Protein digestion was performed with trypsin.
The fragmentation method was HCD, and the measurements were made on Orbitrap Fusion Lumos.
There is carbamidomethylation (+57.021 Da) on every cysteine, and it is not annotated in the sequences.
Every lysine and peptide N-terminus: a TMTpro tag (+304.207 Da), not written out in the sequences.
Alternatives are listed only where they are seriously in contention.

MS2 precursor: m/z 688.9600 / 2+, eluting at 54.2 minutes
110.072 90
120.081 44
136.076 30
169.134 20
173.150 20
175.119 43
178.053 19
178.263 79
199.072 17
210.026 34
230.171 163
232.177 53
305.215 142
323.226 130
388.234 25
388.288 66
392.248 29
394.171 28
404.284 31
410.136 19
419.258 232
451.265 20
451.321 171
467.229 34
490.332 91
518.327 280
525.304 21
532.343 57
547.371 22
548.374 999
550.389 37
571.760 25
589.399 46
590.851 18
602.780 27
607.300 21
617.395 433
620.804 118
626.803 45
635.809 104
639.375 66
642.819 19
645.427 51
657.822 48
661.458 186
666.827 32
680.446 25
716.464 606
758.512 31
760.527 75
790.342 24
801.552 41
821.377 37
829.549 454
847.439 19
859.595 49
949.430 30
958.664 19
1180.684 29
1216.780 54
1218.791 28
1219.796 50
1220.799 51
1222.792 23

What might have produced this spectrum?
NVVVIPK (confidence 0.99)

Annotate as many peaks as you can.
  451.321 y1+
  548.374 y2+
  661.458 y3+
  760.527 y4+
  859.595 y5+
  958.664 y6+
  419.258 b1+
  518.327 b2+
  617.395 b3+
  716.464 b4+
  829.549 b5+
  490.332 a2+
  589.399 a3+
  801.552 a5+
  680.446 precursor-NH3++
  305.215 whole tag

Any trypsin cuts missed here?
No missed sites.

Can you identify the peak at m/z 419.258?
The ion at m/z 419.258 is b1+, corresponding to the first residue (N), charge 1+.

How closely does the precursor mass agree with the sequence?
Taking 688.9597 as the calculated m/z, the error equals +0.5 ppm.

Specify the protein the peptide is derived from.
Aldo-keto reductase family 1 member B7 (Akr1b7, P21300), residues 257 to 263; number of other genes with the same peptide: 2.